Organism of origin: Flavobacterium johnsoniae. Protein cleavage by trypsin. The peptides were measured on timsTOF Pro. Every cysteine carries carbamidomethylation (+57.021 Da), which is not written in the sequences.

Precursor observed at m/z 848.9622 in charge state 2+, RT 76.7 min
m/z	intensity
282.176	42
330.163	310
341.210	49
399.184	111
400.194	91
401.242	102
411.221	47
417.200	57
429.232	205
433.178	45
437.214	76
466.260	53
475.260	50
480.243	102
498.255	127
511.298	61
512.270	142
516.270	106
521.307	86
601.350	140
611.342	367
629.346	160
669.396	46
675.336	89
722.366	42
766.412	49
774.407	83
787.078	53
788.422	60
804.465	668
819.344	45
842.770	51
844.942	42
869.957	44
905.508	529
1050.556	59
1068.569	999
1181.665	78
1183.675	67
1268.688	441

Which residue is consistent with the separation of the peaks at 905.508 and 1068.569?
The peaks are 163.061 apart, matching tyrosine (Y) with residue mass 163.063.

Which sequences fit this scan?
{"TDLVSLYTPQLATFK": 0.99}

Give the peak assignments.
ion	m/z
y9	1068.569
y7	804.465
y8	905.508
y11	1268.688
b6-H2O	611.342
b3	330.163
b4	429.232
b6	629.346
a6	601.350
b5-H2O	498.255
b5	516.270
b7-H2O	774.407
y10	1181.665
y9-H2O	1050.556
y4	466.260
b4-H2O	411.221

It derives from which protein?
Uncharacterized protein (SAMN05444388_102622, A0A1M5JNG4), residues 143 to 157 (shared; other genes: 1).